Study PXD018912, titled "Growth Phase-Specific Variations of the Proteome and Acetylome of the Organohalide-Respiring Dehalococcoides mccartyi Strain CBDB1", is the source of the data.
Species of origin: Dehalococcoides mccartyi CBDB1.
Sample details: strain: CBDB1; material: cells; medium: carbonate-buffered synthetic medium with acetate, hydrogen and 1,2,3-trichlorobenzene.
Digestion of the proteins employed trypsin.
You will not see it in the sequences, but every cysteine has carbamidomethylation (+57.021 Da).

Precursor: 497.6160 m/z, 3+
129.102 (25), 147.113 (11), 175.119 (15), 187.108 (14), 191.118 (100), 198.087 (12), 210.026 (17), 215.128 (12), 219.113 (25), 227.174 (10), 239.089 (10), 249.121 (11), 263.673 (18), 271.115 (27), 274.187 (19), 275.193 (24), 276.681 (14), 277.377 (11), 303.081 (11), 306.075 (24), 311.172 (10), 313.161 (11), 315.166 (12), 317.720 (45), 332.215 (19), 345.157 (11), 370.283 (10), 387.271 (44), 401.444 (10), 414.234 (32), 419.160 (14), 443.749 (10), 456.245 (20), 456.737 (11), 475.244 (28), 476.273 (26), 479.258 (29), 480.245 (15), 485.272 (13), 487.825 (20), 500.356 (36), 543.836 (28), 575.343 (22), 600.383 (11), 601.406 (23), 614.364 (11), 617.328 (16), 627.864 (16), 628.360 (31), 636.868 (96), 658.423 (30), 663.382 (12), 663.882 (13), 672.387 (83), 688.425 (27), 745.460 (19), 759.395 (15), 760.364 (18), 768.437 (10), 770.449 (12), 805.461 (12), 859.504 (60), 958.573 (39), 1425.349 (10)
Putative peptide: FAGEKVNSGTIIVR 0.99
Mods: none
Monoisotopic mass: 1489.8253 Da
Intensity explained: 51%
Cleavages seen: 12 of 13
Species: Dehalococcoides mccartyi
Neutral mass: 1489.826 Da
Identified fragments:
y(1) 175.12
y(2) 274.19
y(3) 387.27
y(4) 500.36
y(5) 601.41
y(6) 658.42
y(7) 745.46
y(8) 859.50
y(9) 958.57
y(10) 2+ 543.84
y(12) 2+ 636.87
y(13) 2+ 672.39
b(2) 219.11
y(12)-H2O 2+ 627.86
y(12)-NH3 2+ 628.36
y(13)-H2O 2+ 663.38
y(13)-NH3 2+ 663.88
a(2) 191.12
internal II 227.17
internal GEK 315.17
internal GEKV 414.23